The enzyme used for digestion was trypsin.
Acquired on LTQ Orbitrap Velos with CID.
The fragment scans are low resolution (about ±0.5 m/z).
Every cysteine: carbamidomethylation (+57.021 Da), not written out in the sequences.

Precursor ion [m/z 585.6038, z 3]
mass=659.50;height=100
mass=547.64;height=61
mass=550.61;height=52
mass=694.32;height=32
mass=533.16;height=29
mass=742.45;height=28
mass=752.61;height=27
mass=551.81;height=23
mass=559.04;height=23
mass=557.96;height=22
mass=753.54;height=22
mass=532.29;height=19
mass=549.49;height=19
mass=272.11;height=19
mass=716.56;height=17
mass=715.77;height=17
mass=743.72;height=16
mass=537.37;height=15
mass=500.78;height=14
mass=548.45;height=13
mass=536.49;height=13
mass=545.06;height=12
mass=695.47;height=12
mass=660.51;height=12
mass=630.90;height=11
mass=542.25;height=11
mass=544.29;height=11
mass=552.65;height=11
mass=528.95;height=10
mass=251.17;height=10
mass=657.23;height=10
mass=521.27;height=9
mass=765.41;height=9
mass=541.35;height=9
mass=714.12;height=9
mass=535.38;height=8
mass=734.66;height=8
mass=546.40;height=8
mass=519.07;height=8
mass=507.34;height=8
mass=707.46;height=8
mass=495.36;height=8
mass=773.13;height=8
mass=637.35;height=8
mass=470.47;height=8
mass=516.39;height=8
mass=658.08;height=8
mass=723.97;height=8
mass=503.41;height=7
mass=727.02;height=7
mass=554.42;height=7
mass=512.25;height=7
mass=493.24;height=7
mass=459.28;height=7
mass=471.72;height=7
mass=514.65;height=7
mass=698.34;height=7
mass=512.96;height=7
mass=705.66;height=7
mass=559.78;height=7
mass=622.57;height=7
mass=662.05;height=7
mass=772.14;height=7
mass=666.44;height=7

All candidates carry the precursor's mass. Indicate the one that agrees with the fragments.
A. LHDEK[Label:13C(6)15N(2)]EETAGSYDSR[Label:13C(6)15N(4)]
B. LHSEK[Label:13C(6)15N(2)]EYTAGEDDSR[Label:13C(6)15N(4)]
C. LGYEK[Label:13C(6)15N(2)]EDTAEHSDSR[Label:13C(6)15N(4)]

A, that is, LHDEK[Label:13C(6)15N(2)]EETAGSYDSR[Label:13C(6)15N(4)].

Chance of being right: 99%
Fragment annotation:
  251.17 b2+
  272.11 y2+
  550.61 b10-H2O++ or y4+
  559.78 b10++
  630.90 y11++
  637.35 y5+
  694.32 y6+
  742.45 b13++ or b6-H2O+
  765.41 y7+